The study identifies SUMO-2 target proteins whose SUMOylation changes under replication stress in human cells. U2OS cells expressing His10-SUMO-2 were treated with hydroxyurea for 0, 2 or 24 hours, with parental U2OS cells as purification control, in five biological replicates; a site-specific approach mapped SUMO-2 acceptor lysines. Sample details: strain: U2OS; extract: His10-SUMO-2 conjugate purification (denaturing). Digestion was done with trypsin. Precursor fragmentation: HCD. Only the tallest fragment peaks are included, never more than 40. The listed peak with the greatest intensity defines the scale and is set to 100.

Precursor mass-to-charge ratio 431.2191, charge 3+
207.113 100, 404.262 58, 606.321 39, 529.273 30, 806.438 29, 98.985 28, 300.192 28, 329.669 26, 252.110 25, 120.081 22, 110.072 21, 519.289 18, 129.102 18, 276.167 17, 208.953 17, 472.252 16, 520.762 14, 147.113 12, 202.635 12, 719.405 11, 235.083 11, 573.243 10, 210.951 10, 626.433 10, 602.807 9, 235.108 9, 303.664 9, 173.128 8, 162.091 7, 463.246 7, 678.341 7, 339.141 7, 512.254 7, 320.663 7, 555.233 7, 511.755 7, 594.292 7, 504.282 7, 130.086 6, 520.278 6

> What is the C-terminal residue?
K, lysine.

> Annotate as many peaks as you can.
y1 +K: 147.113
y3 +TR: 404.262
y3(2+): 202.635
y4 +D: 519.289
y5 +S: 606.321
y5(2+): 303.664
y6 +L: 719.405
y7 +S: 806.438
y8(2+) +H: 472.252
y9(2+) +N: 529.273
y10(2+) +F: 602.807
b2 +SF: 235.108
b5 +NHS: 573.243
y1-18: 129.102
y1-17: 130.086
y8-18(2+): 463.246
y9-17(2+): 520.762
y10-17(2+): 594.292
b5-18: 555.233
a2: 207.113
int(NH): 252.110
int(NHS): 339.141
immonium H: 110.072
immonium F: 120.081

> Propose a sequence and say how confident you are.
{"SFNHSLSDTRK": "confident"}

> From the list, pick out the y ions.
y1, y3, y4, y5, y6, y7, y8, y9 and y10.

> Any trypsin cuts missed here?
Cleavage was missed after R10, for a total of 1.